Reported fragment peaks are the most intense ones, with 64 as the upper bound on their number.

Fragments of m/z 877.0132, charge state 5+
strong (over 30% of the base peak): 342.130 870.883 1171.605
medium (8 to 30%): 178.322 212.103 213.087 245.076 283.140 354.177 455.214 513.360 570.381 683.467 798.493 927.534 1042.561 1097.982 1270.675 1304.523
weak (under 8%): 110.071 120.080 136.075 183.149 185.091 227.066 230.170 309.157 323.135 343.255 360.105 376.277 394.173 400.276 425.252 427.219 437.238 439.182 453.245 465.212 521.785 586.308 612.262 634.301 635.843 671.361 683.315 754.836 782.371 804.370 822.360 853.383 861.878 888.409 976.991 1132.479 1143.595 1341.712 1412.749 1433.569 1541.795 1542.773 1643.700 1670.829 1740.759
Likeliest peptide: (tmt)-LGLGIDEDEVAAEEPNAAVPDEIPPLEGDEDASRM(ox)EEVD (90%)
Mods: a TMT 6/10/11-plex tag on the N-terminus and oxidation on M35
Calculated mass: 4380.0165 Da
Precursor error: +3.0 ppm
Bond coverage: 14 of 38
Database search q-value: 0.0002
Protein match: Heat shock protein HSP 90-beta (HSP90AB1, P08238)
Protein's organism: Homo sapiens
Identified fragments: b9 = 1171.61, internal-PDE = 342.13, b5 = 683.47, b8 = 1042.56, internal-PNA = 283.14, b6 = 798.49, internal-PDEI = 455.21, internal-PNAA = 354.18, b4 = 570.38, b3 = 513.36, b7 = 927.53, y12-64 = 1304.52, b10 = 1270.68, internal-DED = 360.11, y16-64 = 1740.76, y8-64 = 888.41, b11 = 1341.71, internal-PNAAV = 453.25, intact tag = 230.17, internal-EIPP = 437.24, b1 = 343.26, b14 = 1670.83, b12 = 1412.75, y13-64 = 1433.57, b2 = 400.28, y15-64 = 1643.70, y10-64 = 1132.48, b13 = 1541.80

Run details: Material from Homo sapiens was analysed. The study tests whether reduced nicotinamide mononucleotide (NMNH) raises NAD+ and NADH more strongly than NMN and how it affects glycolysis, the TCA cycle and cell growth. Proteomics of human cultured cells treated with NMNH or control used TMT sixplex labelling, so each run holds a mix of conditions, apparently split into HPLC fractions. Recorded for this sample: material: cultured cells. Proteins were digested with trypsin. Spectra from Orbitrap Fusion Lumos, fragmentation method HCD.